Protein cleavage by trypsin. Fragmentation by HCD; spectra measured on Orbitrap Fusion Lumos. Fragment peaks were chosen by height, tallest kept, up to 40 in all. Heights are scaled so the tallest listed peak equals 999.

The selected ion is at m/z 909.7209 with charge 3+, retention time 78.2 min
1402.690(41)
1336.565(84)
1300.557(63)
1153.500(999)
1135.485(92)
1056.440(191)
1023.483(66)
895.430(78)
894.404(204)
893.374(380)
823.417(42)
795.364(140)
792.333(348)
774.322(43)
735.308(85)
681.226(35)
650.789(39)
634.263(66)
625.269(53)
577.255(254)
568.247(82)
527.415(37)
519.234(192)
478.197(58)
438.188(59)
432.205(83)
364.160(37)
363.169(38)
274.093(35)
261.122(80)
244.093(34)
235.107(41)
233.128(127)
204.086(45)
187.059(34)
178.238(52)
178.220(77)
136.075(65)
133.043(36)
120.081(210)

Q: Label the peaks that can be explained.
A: {"432.21": "y3 +PC(+57.02)R", "519.23": "y4 +S", "634.26": "y5 +D", "735.31": "y6 +T", "792.33": "y7 +G", "893.37": "y8 +T", "1056.44": "y9 +Y", "1153.50": "y10 +P", "577.26": "y10^2", "1300.56": "y11 +F", "650.79": "y11^2", "235.11": "b2 +YA", "363.17": "b3 +Q", "478.20": "b4 +D", "625.27": "b5 +F", "795.36": "b7 +GL", "1023.48": "b9 +VE", "774.32": "y7-18", "438.19": "y8-18^2", "568.25": "y10-18^2", "1135.49": "b10-17", "233.13": "internal PY-28", "244.09": "internal QD", "261.12": "internal PY", "120.08": "imm F", "133.04": "imm C(cam)", "136.08": "imm Y"}

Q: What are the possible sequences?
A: YAQDFGLVEEDC(+57.02)FPYTGTDSPC(+57.02)R
Est. probability: 0.99
Alternative assignments: n/a

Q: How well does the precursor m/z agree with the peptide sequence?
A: The calculated m/z is 909.7161, so the error is +5.3 ppm.

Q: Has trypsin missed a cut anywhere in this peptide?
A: It has none.

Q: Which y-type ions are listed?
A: y3, y4, y5, y6, y7, y8, y9, y10 and y11.